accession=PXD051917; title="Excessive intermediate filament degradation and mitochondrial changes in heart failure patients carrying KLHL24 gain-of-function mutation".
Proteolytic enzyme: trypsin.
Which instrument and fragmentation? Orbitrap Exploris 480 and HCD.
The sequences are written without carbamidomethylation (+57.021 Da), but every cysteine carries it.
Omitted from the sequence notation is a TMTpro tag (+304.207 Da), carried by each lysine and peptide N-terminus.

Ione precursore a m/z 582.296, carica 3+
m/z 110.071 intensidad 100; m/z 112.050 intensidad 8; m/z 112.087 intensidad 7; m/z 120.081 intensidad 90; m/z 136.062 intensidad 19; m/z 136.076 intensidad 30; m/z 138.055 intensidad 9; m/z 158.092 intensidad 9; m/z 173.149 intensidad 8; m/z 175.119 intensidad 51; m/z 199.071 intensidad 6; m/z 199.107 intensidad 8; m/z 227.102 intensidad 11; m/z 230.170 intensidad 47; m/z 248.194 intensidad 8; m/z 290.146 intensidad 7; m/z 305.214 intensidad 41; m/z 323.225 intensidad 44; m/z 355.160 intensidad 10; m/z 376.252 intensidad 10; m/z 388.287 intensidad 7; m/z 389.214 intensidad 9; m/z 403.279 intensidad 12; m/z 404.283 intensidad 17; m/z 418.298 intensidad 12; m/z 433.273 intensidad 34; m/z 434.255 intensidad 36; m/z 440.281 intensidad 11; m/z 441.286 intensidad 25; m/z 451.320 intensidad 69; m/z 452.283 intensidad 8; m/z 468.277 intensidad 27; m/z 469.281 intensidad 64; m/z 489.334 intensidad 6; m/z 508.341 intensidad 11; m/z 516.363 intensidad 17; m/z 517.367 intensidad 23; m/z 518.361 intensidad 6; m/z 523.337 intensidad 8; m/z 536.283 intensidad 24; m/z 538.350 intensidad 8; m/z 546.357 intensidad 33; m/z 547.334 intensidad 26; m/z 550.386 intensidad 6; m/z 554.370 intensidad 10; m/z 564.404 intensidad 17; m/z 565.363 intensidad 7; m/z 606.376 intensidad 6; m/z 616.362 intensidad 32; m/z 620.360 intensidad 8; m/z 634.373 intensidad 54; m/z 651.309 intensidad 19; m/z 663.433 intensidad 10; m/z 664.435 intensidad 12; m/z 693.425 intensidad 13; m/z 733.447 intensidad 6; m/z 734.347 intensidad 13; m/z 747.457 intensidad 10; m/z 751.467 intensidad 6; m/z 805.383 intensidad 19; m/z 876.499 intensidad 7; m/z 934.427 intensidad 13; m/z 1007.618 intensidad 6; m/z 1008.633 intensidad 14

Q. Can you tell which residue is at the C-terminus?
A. Residue: arginine (R).

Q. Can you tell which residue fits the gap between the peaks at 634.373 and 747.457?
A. gap=113.084; residue=leucine or isoleucine (L/I); residue mass=113.084

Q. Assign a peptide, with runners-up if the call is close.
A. EISIEAM(ox)DFVDR
Confidence: almost certain, 99%
Could also be: -

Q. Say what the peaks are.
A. immonium R-NH3 112.087; immonium F 120.081; y1-NH3 158.092; y1 175.119; y2 290.146; tag ion 305.214; y3 389.214; b1 434.255; y4 536.283; a3 606.376; b3-H2O 616.362; b3 634.373; y5 651.309; y6-CH4SO 734.347; b4 747.457; y7-CH4SO 805.383; b5 876.499; y8-CH4SO 934.427

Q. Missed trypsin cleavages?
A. None present.

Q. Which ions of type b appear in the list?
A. b1, b3, b4 and b5.

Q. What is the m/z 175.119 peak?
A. The peak at m/z 175.119 is the ion y1, which here means the last residue (R), charge 1+.